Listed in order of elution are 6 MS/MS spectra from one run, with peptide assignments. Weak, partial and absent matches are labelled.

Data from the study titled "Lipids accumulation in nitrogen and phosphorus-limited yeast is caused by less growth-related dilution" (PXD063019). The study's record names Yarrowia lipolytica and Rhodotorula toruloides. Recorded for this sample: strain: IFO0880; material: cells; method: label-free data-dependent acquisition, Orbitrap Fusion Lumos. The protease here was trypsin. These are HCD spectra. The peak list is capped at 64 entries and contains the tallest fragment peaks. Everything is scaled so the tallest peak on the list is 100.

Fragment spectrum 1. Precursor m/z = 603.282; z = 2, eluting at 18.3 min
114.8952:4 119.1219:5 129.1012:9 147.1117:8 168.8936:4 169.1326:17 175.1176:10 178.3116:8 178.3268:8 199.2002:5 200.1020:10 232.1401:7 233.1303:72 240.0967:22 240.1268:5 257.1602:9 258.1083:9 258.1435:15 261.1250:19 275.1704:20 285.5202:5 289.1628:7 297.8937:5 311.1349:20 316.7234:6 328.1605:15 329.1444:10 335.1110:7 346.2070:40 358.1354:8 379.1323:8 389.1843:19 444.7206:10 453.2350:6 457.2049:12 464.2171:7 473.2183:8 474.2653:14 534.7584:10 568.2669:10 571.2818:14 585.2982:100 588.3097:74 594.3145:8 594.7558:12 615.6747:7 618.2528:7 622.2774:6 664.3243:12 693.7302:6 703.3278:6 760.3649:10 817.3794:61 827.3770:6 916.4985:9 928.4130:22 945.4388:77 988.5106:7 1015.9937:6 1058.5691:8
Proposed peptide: M[+15.9949]LQGGDPTGTGR (95%); or M[+15.9949]IQGGDPTGTGR (5%)
Explained intensity: 44%; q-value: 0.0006; Observed mass: 1204.549 Da
Labelled peaks (best match):
114.8952 4 n/a
119.1219 5 n/a
129.1012 9 n/a
147.1117 8 n/a
168.8936 4 n/a
169.1326 17 n/a
175.1176 10 y1
178.3116 8 n/a
178.3268 8 n/a
199.2002 5 n/a
200.1020 10 n/a
232.1401 7 y2
233.1303 72 a2
240.0967 22 n/a
240.1268 5 n/a
257.1602 9 n/a
258.1083 9 n/a
258.1435 15 n/a
261.1250 19 b2
275.1704 20 n/a
285.5202 5 n/a
289.1628 7 n/a
297.8937 5 n/a
311.1349 20 n/a
316.7234 6 n/a
328.1605 15 n/a
329.1444 10 n/a
335.1110 7 n/a
346.2070 40 n/a
358.1354 8 int. QGGD
379.1323 8 n/a
389.1843 19 b3
444.7206 10 n/a
453.2350 6 n/a
457.2049 12 n/a
464.2171 7 y10-H2O++
473.2183 8 y10++
474.2653 14 n/a
534.7584 10 n/a
568.2669 10 n/a
571.2818 14 y6-NH3
585.2982 100 n/a
588.3097 74 y6
594.3145 8 n/a
594.7558 12 n/a
615.6747 7 n/a
618.2528 7 b6
622.2774 6 n/a
664.3243 12 n/a
693.7302 6 n/a
703.3278 6 y7
760.3649 10 y8
817.3794 61 y9
827.3770 6 n/a
916.4985 9 n/a
928.4130 22 y10-NH3
945.4388 77 y10
988.5106 7 n/a
1015.9937 6 n/a
1058.5691 8 n/a

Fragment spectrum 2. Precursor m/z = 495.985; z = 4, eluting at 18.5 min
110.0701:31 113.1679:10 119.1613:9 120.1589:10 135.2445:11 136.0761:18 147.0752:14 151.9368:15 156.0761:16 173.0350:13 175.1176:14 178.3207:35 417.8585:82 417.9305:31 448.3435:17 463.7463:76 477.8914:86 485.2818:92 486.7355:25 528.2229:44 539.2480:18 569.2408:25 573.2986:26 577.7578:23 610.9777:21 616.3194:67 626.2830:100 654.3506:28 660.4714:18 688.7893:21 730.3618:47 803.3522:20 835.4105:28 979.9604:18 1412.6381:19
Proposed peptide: TRGVAMNPVDHPHGGGNHQ (90%)
Explained intensity: 55%; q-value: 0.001; Observed mass: 1979.911 Da
Labelled peaks:
110.0701 31 immonium H
113.1679 10 n/a
119.1613 9 n/a
120.1589 10 n/a
135.2445 11 n/a
136.0761 18 n/a
147.0752 14 y1
151.9368 15 n/a
156.0761 16 n/a
173.0350 13 n/a
175.1176 14 n/a
178.3207 35 n/a
417.8585 82 y12+++
417.9305 31 n/a
448.3435 17 n/a
463.7463 76 b9++
477.8914 86 n/a
485.2818 92 b5
486.7355 25 n/a
528.2229 44 y10++
539.2480 18 n/a
569.2408 25 y6
573.2986 26 n/a
577.7578 23 y11++
610.9777 21 n/a
616.3194 67 b6
626.2830 100 y12++
654.3506 28 n/a
660.4714 18 n/a
688.7893 21 n/a
730.3618 47 b7
803.3522 20 y8
835.4105 28 n/a
979.9604 18 n/a
1412.6381 19 n/a

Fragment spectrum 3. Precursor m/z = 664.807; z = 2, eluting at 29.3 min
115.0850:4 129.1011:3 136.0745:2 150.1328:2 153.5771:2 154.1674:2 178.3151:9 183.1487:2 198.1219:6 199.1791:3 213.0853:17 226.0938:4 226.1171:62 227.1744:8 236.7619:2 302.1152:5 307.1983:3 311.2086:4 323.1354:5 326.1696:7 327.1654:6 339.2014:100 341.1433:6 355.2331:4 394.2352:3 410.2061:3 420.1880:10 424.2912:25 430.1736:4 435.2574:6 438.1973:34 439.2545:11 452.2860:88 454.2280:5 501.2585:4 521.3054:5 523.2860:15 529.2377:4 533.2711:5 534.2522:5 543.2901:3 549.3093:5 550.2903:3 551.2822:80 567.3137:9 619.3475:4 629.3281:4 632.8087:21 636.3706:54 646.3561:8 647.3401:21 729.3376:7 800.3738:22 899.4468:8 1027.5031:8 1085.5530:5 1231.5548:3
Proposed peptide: PGM[+15.9949]QVAC[+125.0477]TQPR (70%)
Observed mass: 1327.599 Da
Labelled peaks:
115.0850 4 n/a
129.1011 3 n/a
136.0745 2 n/a
150.1328 2 n/a
153.5771 2 n/a
154.1674 2 n/a
178.3151 9 n/a
183.1487 2 n/a
198.1219 6 n/a
199.1791 3 n/a
213.0853 17 n/a
226.0938 4 n/a
226.1171 62 n/a
227.1744 8 n/a
236.7619 2 n/a
302.1152 5 b3
307.1983 3 n/a
311.2086 4 n/a
323.1354 5 n/a
326.1696 7 n/a
327.1654 6 n/a
339.2014 100 n/a
341.1433 6 n/a
355.2331 4 n/a
394.2352 3 n/a
410.2061 3 n/a
420.1880 10 n/a
424.2912 25 n/a
430.1736 4 b4
435.2574 6 n/a
438.1973 34 n/a
439.2545 11 n/a
452.2860 88 n/a
454.2280 5 n/a
501.2585 4 n/a
521.3054 5 n/a
523.2860 15 n/a
529.2377 4 b5
533.2711 5 n/a
534.2522 5 n/a
543.2901 3 n/a
549.3093 5 n/a
550.2903 3 n/a
551.2822 80 n/a
567.3137 9 n/a
619.3475 4 n/a
629.3281 4 n/a
632.8087 21 prec-CH4SO++
636.3706 54 n/a
646.3561 8 n/a
647.3401 21 n/a
729.3376 7 y5
800.3738 22 y6
899.4468 8 y7
1027.5031 8 y8
1085.5530 5 n/a
1231.5548 3 y10

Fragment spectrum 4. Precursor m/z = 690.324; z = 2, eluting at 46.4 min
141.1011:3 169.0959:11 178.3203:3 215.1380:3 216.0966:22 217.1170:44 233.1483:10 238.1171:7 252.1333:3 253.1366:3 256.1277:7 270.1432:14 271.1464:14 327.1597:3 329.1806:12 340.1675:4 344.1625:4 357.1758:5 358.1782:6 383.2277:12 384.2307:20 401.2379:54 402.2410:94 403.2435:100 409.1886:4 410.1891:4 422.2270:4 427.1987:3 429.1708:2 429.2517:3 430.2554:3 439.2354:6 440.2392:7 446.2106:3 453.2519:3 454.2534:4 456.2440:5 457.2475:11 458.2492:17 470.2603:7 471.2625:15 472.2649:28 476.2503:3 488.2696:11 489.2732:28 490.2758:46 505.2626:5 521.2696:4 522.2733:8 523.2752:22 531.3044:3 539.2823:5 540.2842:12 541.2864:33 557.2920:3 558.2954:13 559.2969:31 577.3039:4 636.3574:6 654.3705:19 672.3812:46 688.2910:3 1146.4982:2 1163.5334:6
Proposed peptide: SQIFSTAADNQPT (45%)
Observed mass: 1378.633 Da
Labelled peaks:
141.1011 3 n/a
169.0959 11 n/a
178.3203 3 n/a
215.1380 3 n/a
216.0966 22 b2
217.1170 44 y2
233.1483 10 n/a
238.1171 7 n/a
252.1333 3 n/a
253.1366 3 n/a
256.1277 7 n/a
270.1432 14 n/a
271.1464 14 n/a
327.1597 3 n/a
329.1806 12 b3
340.1675 4 n/a
344.1625 4 n/a
357.1758 5 n/a
358.1782 6 n/a
383.2277 12 n/a
384.2307 20 n/a
401.2379 54 n/a
402.2410 94 n/a
403.2435 100 n/a
409.1886 4 n/a
410.1891 4 n/a
422.2270 4 n/a
427.1987 3 n/a
429.1708 2 n/a
429.2517 3 n/a
430.2554 3 n/a
439.2354 6 n/a
440.2392 7 n/a
446.2106 3 n/a
453.2519 3 n/a
454.2534 4 n/a
456.2440 5 n/a
457.2475 11 n/a
458.2492 17 n/a
470.2603 7 n/a
471.2625 15 n/a
472.2649 28 n/a
476.2503 3 b4
488.2696 11 n/a
489.2732 28 n/a
490.2758 46 n/a
505.2626 5 n/a
521.2696 4 n/a
522.2733 8 n/a
523.2752 22 n/a
531.3044 3 n/a
539.2823 5 n/a
540.2842 12 n/a
541.2864 33 n/a
557.2920 3 n/a
558.2954 13 n/a
559.2969 31 n/a
577.3039 4 n/a
636.3574 6 n/a
654.3705 19 n/a
672.3812 46 n/a
688.2910 3 n/a
1146.4982 2 b11-NH3
1163.5334 6 b11

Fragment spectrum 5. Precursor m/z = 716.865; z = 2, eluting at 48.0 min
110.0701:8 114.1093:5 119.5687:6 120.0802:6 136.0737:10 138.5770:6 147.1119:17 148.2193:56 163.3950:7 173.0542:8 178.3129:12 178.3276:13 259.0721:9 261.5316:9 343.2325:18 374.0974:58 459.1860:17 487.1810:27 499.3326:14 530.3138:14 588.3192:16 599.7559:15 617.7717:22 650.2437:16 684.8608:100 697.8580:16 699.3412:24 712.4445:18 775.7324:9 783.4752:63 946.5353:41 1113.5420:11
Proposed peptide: [-18.0106]-EM[+15.9949]DLYANVRPVK (75%)
Observed mass: 1431.715 Da
Labelled peaks:
110.0701 8 n/a
114.1093 5 n/a
119.5687 6 n/a
120.0802 6 n/a
136.0737 10 immonium Y
138.5770 6 n/a
147.1119 17 y1
148.2193 56 n/a
163.3950 7 n/a
173.0542 8 n/a
178.3129 12 n/a
178.3276 13 n/a
259.0721 9 b2
261.5316 9 n/a
343.2325 18 y3
374.0974 58 b3
459.1860 17 a4
487.1810 27 b4
499.3326 14 y4
530.3138 14 y9++
588.3192 16 n/a
599.7559 15 n/a
617.7717 22 n/a
650.2437 16 b5
684.8608 100 prec-CH4SO++
697.8580 16 n/a
699.3412 24 n/a
712.4445 18 y6
775.7324 9 n/a
783.4752 63 y7
946.5353 41 y8
1113.5420 11 n/a

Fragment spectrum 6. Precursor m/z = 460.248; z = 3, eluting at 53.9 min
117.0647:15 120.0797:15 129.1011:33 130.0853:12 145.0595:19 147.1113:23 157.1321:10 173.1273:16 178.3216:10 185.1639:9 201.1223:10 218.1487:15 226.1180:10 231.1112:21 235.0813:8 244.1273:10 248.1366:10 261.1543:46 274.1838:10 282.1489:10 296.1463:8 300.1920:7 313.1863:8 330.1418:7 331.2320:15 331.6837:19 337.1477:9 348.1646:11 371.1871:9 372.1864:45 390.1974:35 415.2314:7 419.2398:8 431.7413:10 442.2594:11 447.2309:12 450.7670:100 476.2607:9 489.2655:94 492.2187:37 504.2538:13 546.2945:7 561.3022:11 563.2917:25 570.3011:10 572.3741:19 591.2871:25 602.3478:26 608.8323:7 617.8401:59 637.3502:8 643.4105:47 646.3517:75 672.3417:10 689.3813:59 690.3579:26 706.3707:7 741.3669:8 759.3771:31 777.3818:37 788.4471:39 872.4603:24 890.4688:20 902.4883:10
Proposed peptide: SGLN[-17.0265]HVVSLVENK (75%)
Observed mass: 1377.722 Da
Labelled peaks:
117.0647 15 a2
120.0797 15 n/a
129.1011 33 y1-H2O
130.0853 12 y1-NH3
145.0595 19 b2
147.1113 23 y1
157.1321 10 n/a
173.1273 16 int. SL-CO
178.3216 10 n/a
185.1639 9 n/a
201.1223 10 int. SL
218.1487 15 n/a
226.1180 10 n/a
231.1112 21 n/a
235.0813 8 int. N[-17.0265]H
244.1273 10 y2-NH3
248.1366 10 n/a
261.1543 46 y2
274.1838 10 n/a
282.1489 10 n/a
296.1463 8 b6++
300.1920 7 int. VSL
313.1863 8 n/a
330.1418 7 n/a
331.2320 15 n/a
331.6837 19 n/a
337.1477 9 b4-H2O
348.1646 11 int. LN[-17.0265]H
371.1871 9 n/a
372.1864 45 y3-H2O
390.1974 35 y3
415.2314 7 n/a
419.2398 8 n/a
431.7413 10 n/a
442.2594 11 n/a
447.2309 12 int. LN[-17.0265]HV
450.7670 100 n/a
476.2607 9 n/a
489.2655 94 y4
492.2187 37 b5
504.2538 13 n/a
546.2945 7 n/a
561.3022 11 y10++
563.2917 25 a6
570.3011 10 n/a
572.3741 19 n/a
591.2871 25 b6
602.3478 26 y5
608.8323 7 y11-H2O++
617.8401 59 y11++
637.3502 8 y12-H2O++
643.4105 47 n/a
646.3517 75 y12++
672.3417 10 b7-H2O
689.3813 59 y6
690.3579 26 b7
706.3707 7 n/a
741.3669 8 n/a
759.3771 31 b8-H2O
777.3818 37 b8
788.4471 39 y7
872.4603 24 b9-H2O
890.4688 20 b9
902.4883 10 n/a